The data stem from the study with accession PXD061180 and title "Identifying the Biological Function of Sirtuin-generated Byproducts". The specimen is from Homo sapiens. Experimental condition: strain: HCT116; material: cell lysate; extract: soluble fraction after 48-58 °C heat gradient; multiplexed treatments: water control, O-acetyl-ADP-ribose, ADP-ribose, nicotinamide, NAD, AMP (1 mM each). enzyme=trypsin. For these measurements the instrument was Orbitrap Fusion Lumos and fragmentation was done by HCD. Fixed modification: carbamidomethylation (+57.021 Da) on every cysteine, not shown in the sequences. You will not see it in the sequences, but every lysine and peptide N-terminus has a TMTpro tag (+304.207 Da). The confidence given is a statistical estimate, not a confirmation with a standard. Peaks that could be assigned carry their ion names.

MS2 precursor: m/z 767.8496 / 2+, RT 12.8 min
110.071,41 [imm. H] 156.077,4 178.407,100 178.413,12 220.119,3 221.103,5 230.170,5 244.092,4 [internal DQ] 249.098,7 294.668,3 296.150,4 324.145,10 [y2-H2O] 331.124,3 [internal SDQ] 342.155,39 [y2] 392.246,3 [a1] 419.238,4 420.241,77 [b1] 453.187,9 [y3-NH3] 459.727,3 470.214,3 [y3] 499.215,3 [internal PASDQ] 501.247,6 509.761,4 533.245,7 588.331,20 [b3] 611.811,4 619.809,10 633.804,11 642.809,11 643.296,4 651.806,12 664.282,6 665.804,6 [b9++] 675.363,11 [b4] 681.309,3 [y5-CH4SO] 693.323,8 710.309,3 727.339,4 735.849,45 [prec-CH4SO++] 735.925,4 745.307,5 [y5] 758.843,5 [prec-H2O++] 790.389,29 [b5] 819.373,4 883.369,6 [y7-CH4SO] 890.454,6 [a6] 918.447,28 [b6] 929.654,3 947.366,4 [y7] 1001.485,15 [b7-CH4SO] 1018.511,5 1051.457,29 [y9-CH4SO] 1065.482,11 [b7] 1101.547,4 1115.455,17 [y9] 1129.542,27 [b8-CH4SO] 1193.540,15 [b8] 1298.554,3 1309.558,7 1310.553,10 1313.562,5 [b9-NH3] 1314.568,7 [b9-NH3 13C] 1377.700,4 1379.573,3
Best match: DPASDQM[+15.9949]QHW (prob. 99%)
Modified residues: oxidation on M7 | Chemical formula: C59[13C]7H96N16[15N]2O22S | Error: +0.2 ppm | Share of listed intensity explained: 63% | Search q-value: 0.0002 | Protein's organism: Homo sapiens | Residues the ladder does not order: P2-A3